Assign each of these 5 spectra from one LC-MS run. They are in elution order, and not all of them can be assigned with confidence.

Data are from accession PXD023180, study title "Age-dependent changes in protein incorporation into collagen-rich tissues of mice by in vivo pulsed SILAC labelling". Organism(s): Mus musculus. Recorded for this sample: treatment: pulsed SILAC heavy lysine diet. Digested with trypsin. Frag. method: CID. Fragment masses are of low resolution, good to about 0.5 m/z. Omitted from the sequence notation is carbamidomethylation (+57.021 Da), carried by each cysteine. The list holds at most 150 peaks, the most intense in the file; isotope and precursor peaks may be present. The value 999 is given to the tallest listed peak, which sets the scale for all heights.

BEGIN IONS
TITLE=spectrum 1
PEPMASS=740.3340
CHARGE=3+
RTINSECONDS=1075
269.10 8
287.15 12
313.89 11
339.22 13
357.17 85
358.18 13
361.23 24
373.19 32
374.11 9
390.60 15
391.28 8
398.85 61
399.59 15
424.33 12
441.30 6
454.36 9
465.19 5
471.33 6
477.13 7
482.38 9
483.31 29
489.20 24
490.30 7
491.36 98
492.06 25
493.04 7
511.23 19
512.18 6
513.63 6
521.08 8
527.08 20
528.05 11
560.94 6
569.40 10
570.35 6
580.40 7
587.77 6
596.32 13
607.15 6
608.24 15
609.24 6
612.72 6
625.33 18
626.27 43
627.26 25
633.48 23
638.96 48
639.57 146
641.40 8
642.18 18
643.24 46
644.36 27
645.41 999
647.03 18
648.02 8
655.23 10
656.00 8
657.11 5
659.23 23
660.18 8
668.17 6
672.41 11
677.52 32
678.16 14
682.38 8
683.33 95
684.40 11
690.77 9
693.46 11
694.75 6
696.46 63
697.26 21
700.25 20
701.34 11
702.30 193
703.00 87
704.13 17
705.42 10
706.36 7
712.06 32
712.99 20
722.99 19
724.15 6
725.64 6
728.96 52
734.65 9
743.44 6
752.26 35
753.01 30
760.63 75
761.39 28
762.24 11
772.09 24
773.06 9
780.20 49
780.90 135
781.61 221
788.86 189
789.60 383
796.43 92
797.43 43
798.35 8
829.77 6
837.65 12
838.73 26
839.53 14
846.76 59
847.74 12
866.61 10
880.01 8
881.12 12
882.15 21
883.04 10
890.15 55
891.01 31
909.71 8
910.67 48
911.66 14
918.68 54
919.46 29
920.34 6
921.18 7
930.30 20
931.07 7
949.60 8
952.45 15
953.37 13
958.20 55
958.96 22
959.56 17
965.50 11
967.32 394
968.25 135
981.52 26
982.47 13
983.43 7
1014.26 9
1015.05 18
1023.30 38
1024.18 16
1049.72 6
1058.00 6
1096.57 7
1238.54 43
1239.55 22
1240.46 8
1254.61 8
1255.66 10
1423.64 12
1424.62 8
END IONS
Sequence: DGNPGSDGPP(+15.99)GRDGQP(+15.99)GHKGER
How sure: 65%
Measured neutral mass: 2217.980 Da
Fragment matches:
361.23 → y3
398.85 → y7 2+
489.20 → y4
490.30 → y4 isotope
491.36 → y9 2+
643.24 → b7
645.41 → y19 3+
683.33 → y6
684.40 → y6 isotope
702.30 → y21 3+
703.00 → y13-H2O 2+
796.43 → y7
890.15 → y17 2+
918.68 → y18 2+
967.32 → b11 or y19 2+
981.52 → y9
982.47 → y9 isotope
1238.54 → b13
1239.55 → b13 isotope

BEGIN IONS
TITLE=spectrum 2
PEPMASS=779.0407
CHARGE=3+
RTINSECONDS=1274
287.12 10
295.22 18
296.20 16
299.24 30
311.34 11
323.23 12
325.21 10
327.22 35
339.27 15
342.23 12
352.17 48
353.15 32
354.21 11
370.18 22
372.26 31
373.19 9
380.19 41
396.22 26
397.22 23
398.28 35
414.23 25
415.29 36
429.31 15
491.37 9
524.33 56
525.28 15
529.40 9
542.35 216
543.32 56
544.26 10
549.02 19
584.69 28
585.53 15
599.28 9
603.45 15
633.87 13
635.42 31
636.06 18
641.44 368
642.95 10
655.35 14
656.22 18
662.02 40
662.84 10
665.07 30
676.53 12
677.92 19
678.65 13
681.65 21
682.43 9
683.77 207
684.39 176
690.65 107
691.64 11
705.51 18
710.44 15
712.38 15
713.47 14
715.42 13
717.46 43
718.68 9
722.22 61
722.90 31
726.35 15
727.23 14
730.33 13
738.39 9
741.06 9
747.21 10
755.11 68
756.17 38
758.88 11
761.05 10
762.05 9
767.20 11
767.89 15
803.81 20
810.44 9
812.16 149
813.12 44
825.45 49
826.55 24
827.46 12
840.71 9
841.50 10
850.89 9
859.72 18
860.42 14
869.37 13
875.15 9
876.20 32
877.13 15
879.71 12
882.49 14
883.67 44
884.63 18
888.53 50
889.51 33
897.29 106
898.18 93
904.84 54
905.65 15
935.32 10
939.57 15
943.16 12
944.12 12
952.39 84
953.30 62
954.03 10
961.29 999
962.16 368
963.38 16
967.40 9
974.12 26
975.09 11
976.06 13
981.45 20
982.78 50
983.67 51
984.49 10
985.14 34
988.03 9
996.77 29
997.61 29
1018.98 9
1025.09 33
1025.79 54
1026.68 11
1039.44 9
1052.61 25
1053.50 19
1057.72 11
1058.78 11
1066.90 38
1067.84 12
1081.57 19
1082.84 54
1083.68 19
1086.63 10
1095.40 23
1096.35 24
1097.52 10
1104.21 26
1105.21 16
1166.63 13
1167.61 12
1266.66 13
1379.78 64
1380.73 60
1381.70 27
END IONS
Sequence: GNDGAP(+15.99)GKNGERGGP(+15.99)GGP(+15.99)GLP(+15.99)GPAGK
How sure: 75%
Measured neutral mass: 2334.100 Da
Fragment matches:
372.26 → y4
373.19 → y4 isotope
415.29 → b5
524.33 → y6-H2O
525.28 → y6-H2O isotope
542.35 → y6
543.32 → y6 isotope
641.44 → y21 3+
662.02 → y15 2+
683.77 → y23 3+
690.65 → b15-NH3 2+
755.11 → y17 2+
812.16 → y18 2+ or b18 2+
825.45 → y9
826.55 → y9 isotope
876.20 → y19 2+
897.29 → b20 2+
952.39 → y21-H2O 2+ or y21-NH3 2+
961.29 → y21 2+
996.77 → y22 2+
1025.09 → y23 2+
1052.61 → y12
1053.50 → y12 isotope

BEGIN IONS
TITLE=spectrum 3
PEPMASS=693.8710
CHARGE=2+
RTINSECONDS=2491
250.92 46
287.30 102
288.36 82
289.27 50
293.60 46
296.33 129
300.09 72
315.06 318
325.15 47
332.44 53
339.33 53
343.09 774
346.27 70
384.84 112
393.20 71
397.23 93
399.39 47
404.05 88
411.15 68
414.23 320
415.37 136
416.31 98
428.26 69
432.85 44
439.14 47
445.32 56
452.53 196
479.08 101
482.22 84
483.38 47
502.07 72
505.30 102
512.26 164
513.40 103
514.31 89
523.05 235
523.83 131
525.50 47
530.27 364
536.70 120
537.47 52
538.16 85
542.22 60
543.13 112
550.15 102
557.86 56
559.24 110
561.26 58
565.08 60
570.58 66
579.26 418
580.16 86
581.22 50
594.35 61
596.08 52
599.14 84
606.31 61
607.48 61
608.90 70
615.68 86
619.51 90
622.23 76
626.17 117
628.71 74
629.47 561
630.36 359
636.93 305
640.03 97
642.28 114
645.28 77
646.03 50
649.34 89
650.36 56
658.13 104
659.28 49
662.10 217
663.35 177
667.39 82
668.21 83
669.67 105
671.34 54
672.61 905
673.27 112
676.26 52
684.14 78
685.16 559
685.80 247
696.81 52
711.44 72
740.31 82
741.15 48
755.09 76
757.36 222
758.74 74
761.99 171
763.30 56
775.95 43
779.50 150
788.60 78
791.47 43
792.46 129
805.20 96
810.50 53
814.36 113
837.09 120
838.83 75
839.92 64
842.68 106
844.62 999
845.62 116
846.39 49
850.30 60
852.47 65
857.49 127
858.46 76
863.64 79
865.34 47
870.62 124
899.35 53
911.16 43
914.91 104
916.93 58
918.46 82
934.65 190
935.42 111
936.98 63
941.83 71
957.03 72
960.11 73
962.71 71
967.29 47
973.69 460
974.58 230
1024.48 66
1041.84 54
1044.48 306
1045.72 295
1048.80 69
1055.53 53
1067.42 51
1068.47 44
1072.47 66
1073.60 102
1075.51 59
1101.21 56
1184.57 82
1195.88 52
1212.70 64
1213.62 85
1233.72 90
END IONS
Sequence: (+43.01)-ADIAESQVNKLR
How sure: 90%
Modified residues: carbamylation on the N-terminus
Mass error: +0.8 ppm
Measured neutral mass: 1385.727 Da
Fragment matches:
315.06 → a3
325.15 → b3-H2O
343.09 → b3
414.23 → b4
512.26 → y4-H2O
523.05 → y9 2+
530.27 → y4
543.13 → b5
579.26 → y10 2+
629.47 → y5
636.93 → y11 2+
685.16 → precursor-H2O 2+
740.31 → b7-H2O
741.15 → b7-H2O isotope
757.36 → y6
844.62 → y7
845.62 → y7 isotope
857.49 → b8
858.46 → b8 isotope
973.69 → y8
974.58 → y8 isotope
1044.48 → y9
1212.70 → b11

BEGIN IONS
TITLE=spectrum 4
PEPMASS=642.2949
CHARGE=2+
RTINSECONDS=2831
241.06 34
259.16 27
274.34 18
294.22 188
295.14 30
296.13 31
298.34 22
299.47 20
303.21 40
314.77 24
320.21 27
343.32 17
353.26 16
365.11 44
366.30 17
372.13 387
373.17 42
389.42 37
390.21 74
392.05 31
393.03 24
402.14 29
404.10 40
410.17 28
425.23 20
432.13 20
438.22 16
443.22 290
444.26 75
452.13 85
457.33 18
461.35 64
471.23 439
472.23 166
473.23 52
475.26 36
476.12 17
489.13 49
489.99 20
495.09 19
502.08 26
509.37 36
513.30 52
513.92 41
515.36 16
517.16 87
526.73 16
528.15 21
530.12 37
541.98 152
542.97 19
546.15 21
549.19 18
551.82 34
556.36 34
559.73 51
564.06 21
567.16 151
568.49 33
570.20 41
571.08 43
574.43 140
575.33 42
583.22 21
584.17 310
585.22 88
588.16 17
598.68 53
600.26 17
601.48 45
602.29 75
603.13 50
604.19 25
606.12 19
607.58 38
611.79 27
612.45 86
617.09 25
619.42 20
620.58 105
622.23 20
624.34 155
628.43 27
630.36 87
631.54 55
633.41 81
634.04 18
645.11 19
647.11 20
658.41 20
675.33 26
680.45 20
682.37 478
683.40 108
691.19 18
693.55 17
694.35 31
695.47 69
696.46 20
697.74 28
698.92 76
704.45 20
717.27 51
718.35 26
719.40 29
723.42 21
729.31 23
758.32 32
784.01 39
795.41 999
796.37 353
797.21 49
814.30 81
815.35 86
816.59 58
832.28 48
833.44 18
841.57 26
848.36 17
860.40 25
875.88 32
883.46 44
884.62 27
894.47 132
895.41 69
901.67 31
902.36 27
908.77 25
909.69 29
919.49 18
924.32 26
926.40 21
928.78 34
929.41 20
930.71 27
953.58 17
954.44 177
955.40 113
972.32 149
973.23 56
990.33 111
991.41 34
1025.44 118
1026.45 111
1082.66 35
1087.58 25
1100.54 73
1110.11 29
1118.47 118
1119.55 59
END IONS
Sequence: EEMVLDDSAKF
How sure: 99%
Modified residues: none
Mass error: +0.1 ppm
Protein: Sarcoplasmic/endoplasmic reticulum calcium ATPase 1 (Atp2a1, Q8R429)
Organism: Mus musculus
Measured neutral mass: 1282.575 Da
Fragment matches:
241.06 → b2-H2O
259.16 → b2
294.22 → y2
372.13 → b3-H2O
373.17 → b3-H2O isotope
390.21 → b3
452.13 → y4
471.23 → b4-H2O
472.23 → b4-H2O isotope
489.13 → b4
489.99 → b4 isotope
567.16 → y5
584.17 → b5-H2O
585.22 → b5-H2O isotope
602.29 → b5
633.41 → precursor-H2O 2+
682.37 → y6
683.40 → y6 isotope
717.27 → b6
718.35 → b6 isotope
795.41 → y7
796.37 → y7 isotope
814.30 → b7-H2O
832.28 → b7
833.44 → b7 isotope
894.47 → y8
895.41 → y8 isotope
972.32 → b9-H2O
973.23 → b9-H2O isotope
990.33 → b9
991.41 → b9 isotope
1025.44 → y9
1100.54 → b10-H2O
1118.47 → b10
1119.55 → b10 isotope

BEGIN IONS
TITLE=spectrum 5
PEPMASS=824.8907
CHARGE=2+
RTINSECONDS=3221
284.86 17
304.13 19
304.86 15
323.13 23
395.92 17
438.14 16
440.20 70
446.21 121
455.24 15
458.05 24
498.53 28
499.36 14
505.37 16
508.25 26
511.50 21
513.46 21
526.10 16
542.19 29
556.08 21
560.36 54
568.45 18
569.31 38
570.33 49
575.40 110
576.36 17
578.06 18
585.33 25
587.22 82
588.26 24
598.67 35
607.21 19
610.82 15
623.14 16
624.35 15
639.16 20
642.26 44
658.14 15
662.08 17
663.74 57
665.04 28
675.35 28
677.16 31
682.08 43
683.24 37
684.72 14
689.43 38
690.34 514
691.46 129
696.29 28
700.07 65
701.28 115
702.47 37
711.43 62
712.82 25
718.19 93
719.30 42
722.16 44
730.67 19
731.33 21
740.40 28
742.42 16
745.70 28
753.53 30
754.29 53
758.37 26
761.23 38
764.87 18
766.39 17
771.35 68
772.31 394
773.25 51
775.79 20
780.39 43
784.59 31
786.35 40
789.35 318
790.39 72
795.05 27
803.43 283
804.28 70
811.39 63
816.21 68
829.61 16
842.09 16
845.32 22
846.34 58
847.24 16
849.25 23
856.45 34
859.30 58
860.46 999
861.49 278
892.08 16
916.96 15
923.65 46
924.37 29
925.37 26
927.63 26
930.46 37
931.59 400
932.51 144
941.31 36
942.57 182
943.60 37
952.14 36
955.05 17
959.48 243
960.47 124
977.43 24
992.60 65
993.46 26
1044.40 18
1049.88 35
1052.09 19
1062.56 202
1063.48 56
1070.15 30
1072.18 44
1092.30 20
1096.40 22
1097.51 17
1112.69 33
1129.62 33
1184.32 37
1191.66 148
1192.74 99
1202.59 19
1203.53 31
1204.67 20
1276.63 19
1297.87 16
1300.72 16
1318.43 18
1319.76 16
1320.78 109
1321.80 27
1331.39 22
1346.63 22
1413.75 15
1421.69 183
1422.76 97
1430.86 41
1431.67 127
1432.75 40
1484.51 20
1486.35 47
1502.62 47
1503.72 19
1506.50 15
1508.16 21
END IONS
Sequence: NLTEEMAGLDEN(+0.98)IAK
How sure: 95%
Modified residues: deamidation on N12
Mass error: +0.4 ppm
Measured neutral mass: 1647.767 Da
Fragment matches:
440.20 → b4-H2O
446.21 → y4
569.31 → b5-H2O
570.33 → b5-NH3
575.40 → y5
576.36 → y5 isotope
587.22 → b5
588.26 → b5 isotope
690.34 → y6
691.46 → y6 isotope
701.28 → b6-NH3
702.47 → b6-NH3 isotope
718.19 → b6
719.30 → b6 isotope
771.35 → b7-H2O
772.31 → b7-NH3
773.25 → b7-NH3 isotope
789.35 → b7
790.39 → b7 isotope
803.43 → y7
804.28 → y7 isotope
846.34 → b8
847.24 → b8 isotope
860.46 → y8
861.49 → y8 isotope
931.59 → y9
932.51 → y9 isotope
942.57 → b9-NH3
943.60 → b9-NH3 isotope
959.48 → b9
960.47 → b9 isotope
1062.56 → y10
1063.48 → y10 isotope
1191.66 → y11
1192.74 → y11 isotope
1203.53 → b11
1204.67 → b11 isotope
1320.78 → y12
1321.80 → y12 isotope
1421.69 → y13
1422.76 → y13 isotope
1431.67 → b13
1432.75 → b13 isotope
1502.62 → b14
1503.72 → b14 isotope